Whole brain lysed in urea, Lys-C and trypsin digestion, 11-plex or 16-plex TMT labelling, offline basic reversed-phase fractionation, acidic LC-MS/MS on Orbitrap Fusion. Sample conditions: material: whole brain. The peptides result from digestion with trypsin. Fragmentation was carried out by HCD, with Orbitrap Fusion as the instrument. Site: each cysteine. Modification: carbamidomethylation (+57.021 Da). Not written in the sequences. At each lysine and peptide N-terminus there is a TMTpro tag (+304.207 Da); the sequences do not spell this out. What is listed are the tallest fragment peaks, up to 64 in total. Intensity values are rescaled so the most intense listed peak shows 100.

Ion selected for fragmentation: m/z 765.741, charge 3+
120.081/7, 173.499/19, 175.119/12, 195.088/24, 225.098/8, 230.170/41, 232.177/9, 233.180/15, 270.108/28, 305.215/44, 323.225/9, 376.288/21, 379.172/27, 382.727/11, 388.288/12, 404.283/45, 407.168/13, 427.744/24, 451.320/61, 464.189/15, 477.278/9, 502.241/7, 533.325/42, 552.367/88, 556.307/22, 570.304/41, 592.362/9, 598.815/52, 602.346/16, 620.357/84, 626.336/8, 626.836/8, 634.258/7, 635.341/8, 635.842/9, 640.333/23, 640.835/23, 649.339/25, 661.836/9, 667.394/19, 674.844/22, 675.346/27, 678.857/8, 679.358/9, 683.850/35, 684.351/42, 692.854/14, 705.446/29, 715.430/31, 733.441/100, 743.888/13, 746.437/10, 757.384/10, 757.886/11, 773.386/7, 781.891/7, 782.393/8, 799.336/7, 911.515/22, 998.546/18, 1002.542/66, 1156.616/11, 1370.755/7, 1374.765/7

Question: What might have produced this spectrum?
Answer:
1. VESLPGDHGTSFPDTK | very strong, 99%

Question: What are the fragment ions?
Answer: 451.32 [y1+], 552.37 [y2+], 667.39 [y3+], 382.73 [y4++], 911.52 [y5+], 998.55 [y6+], 1156.62 [y8+], 781.89 [y12++], 404.28 [b1+], 533.33 [b2+], 620.36 [b3+], 733.44 [b4+], 1002.54 [b7+], 570.30 [b8++], 598.82 [b9++], 649.34 [b10++], 692.85 [b11++], 746.44 [y4-H2O+], 773.39 [y12-NH3++], 602.35 [b3-H2O+], 715.43 [b4-H2O+], 640.33 [b10-H2O++], 683.85 [b11-H2O++], 757.38 [b12-H2O++], 376.29 [a1+], 592.36 [a3+], 705.45 [a4+], 195.09 [int(HG)], 270.11 [int(PGD)], 407.17 [int(PGDH)], 464.19 [int(PGDHG)], 120.08 [immonium F], 305.22 [intact tag], 640.84 [b10-H2O++ 13C], 684.35 [b11-H2O++ 13C], 757.89 [b12-H2O++ 13C], 782.39 [y12++ 13C]

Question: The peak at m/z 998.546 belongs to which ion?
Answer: You are looking at y6+ at m/z 998.546, which corresponds to the last 6 residues (SFPDTK), charge 1+.

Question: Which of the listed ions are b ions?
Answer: b1, b2, b3, b4, b7, b8, b9, b10 and b11.

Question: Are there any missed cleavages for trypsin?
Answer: There are none.

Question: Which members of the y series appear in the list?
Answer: y1, y2, y3, y4, y5, y6, y8 and y12.